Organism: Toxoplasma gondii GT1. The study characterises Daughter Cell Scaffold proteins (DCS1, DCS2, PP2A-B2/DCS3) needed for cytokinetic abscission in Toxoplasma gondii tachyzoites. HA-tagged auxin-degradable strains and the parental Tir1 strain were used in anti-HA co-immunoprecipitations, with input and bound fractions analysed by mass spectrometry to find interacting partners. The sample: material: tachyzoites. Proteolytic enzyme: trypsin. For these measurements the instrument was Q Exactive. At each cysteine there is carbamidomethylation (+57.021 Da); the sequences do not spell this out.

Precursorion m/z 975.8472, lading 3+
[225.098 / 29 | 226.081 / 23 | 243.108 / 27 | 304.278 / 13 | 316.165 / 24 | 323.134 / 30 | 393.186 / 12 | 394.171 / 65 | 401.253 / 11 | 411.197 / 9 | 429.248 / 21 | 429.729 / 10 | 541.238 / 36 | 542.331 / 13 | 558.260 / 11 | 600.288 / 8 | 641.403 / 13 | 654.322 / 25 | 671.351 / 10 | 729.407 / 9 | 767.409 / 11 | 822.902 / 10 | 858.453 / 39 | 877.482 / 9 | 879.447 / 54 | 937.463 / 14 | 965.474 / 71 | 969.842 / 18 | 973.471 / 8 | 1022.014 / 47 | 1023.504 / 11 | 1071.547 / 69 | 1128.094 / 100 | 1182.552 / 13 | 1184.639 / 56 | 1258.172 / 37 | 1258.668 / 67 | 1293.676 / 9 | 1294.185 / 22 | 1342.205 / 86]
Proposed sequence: QNPAFIIVLGDLVQAFPEDEGNRLNR
Estimated confidence: 99%
PTMs: none; Calculated mass: 2924.5145 Da; Precursor error: +1.8 ppm; Share of listed intensity explained: 95%; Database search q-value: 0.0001; Taxon: Toxoplasma gondii; Precursor neutral mass: 2924.520 Da; Order not shown by the fragments: Q1-N2, G10-D11, V13-F16, P17-E18, G21-R26
Interpreted peaks:
b(2)-H2O	225.10
b(2)-NH3	226.08
b(2)	243.11
int PAF	316.17
b(3)-NH3	323.13
b(4)-H2O	393.19
b(4)-NH3	394.17
b(4)	411.20
int PAFI	429.25
y(7)²⁺	429.73
b(5)-NH3	541.24
int PAFII	542.33
b(5)	558.26
y(10)²⁺	600.29
int PAFIIV	641.40
b(6)-NH3	654.32
b(6)	671.35
y(6)	729.41
b(7)-NH3	767.41
y(14)²⁺	822.90
y(7)	858.45
y(15)²⁺	879.45
y(17)²⁺	965.47
parent-H2O³⁺	969.84
y(8)	973.47
y(18)²⁺	1022.01
y(19)²⁺	1071.55
y(20)²⁺	1128.09
y(10)-NH3	1182.55
y(21)²⁺	1184.64
y(22)²⁺	1258.17
y(22)²⁺ M+1	1258.67
y(23)²⁺	1293.68
y(23)²⁺ M+1	1294.19
y(24)²⁺	1342.21